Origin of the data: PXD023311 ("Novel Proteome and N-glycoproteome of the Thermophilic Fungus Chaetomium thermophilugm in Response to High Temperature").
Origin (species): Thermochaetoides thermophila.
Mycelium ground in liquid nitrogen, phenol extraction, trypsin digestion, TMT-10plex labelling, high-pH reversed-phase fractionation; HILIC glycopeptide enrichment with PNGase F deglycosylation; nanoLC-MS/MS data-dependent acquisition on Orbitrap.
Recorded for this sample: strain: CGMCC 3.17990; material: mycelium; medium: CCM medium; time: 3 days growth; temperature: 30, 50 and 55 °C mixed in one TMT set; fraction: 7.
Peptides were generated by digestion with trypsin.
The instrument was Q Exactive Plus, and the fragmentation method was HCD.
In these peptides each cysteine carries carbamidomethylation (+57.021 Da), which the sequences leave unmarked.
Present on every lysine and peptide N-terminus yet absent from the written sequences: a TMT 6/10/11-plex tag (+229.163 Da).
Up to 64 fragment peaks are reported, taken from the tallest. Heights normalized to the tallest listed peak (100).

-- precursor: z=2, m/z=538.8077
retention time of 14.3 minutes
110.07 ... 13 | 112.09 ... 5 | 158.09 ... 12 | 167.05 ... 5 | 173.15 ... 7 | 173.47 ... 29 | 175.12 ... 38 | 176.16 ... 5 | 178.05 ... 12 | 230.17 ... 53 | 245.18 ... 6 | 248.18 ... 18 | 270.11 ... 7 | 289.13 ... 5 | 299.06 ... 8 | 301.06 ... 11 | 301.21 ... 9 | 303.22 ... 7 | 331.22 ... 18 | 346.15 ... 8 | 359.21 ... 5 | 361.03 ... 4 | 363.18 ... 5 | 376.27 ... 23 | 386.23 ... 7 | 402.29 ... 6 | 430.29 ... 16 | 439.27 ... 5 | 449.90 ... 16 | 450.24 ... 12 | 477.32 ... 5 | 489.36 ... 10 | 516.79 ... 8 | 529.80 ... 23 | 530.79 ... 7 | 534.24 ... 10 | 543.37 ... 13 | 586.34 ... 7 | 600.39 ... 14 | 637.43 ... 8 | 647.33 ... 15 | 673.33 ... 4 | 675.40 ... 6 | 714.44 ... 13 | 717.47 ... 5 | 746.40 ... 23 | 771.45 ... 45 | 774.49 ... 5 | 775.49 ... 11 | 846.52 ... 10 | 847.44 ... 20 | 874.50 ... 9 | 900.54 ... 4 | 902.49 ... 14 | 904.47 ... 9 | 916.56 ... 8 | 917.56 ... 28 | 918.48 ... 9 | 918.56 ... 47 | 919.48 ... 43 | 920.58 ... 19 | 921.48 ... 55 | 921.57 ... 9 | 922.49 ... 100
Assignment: TVLGNGMR
Est. probability: 99%
Competing matches: none
Chemical formula: C42[13C]4H82N13[15N]O13S
Calculated monoisotopic mass: 1075.6011 Da
Precursor error: -0.2 ppm
Matched intensity: 36%
Bonds covered: 7 of 7
Organism: Chaetomium thermophilum
Precursor neutral mass: 1075.601 Da
Order not shown by the fragments: none
Labelled peaks:
110.07 ... 13 <?> | 112.09 ... 5 <immonium R-17> | 158.09 ... 12 <y1-17> | 167.05 ... 5 <?> | 173.15 ... 7 <?> | 173.47 ... 29 <?> | 175.12 ... 38 <y1> | 176.16 ... 5 <?> | 178.05 ... 12 <?> | 230.17 ... 53 <tag ion> | 245.18 ... 6 <?> | 248.18 ... 18 <?> | 270.11 ... 7 <?> | 289.13 ... 5 <y2-17> | 299.06 ... 8 <?> | 301.06 ... 11 <?> | 301.21 ... 9 <?> | 303.22 ... 7 <a1> | 331.22 ... 18 <b1> | 346.15 ... 8 <y3-17> | 359.21 ... 5 <?> | 361.03 ... 4 <?> | 363.18 ... 5 <y3> | 376.27 ... 23 <?> | 386.23 ... 7 <?> | 402.29 ... 6 <a2> | 430.29 ... 16 <b2> | 439.27 ... 5 <?> | 449.90 ... 16 <?> | 450.24 ... 12 <?> | 477.32 ... 5 <?> | 489.36 ... 10 <?> | 516.79 ... 8 <?> | 529.80 ... 23 <parent-18(2+)> | 530.79 ... 7 <?> | 534.24 ... 10 <y5> | 543.37 ... 13 <b3> | 586.34 ... 7 <?> | 600.39 ... 14 <b4> | 637.43 ... 8 <?> | 647.33 ... 15 <y6> | 673.33 ... 4 <?> | 675.40 ... 6 <?> | 714.44 ... 13 <b5> | 717.47 ... 5 <?> | 746.40 ... 23 <y7> | 771.45 ... 45 <b6> | 774.49 ... 5 <?> | 775.49 ... 11 <?> | 846.52 ... 10 <?> | 847.44 ... 20 <?> | 874.50 ... 9 <a7> | 900.54 ... 4 <?> | 902.49 ... 14 <b7> | 904.47 ... 9 <?> | 916.56 ... 8 <?> | 917.56 ... 28 <?> | 918.48 ... 9 <?> | 918.56 ... 47 <?> | 919.48 ... 43 <?> | 920.58 ... 19 <?> | 921.48 ... 55 <?> | 921.57 ... 9 <?> | 922.49 ... 100 <?>